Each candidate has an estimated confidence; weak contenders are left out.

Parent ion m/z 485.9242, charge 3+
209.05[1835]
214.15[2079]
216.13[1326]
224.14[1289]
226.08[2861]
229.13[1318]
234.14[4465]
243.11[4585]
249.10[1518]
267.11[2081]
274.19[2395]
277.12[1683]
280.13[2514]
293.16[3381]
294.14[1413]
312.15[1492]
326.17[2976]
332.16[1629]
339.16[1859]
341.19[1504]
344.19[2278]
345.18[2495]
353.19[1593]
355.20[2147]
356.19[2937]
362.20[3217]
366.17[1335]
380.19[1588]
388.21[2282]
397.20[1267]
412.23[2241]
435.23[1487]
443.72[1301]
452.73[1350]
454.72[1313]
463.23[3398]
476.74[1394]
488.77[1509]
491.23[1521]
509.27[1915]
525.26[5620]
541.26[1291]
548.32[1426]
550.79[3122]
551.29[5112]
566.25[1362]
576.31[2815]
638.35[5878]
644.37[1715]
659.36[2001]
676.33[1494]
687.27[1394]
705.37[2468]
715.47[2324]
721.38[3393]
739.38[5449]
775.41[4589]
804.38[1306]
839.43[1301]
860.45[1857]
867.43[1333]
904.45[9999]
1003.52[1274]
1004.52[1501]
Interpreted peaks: 216.13 y2-18, 226.08 b2-17, 234.14 y2, 243.11 b2, 249.10 internal-EH-18, 267.11 internal-EH, 326.17 internal-PVE, 344.19 y3-18, 345.18 y3-17, 356.19 b3, 366.17 internal-VEH, 380.19 internal-EHI, 388.21 y6^2, 435.23 b4-18, 443.72 y7-18^2, 452.73 y7^2, 463.23 internal-PVEH, 525.26 y4, 550.79 y9^2, 576.31 internal-PVEHI, 638.35 y5, 775.41 y6, 904.45 y7, 1003.52 y8, 1004.52 y8+i
Sequence: NQIPVEHIYQSK (confidence 99%)
Precursor error: -0.7 ppm
Share of listed intensity explained: 49%
Backbone bonds with an ion: 8 of 11
Neutral mass: 1454.751 Da
Order not shown by the fragments: N1-Q2, Y9-Q10, S11-K12

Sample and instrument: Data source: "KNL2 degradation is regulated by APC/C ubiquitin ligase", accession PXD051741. The sample analysed here came from Arabidopsis thaliana. Sample details: extract: IgG bead affinity purification, in-gel tryptic digest. Cleavage enzyme: trypsin. The data come from maXis.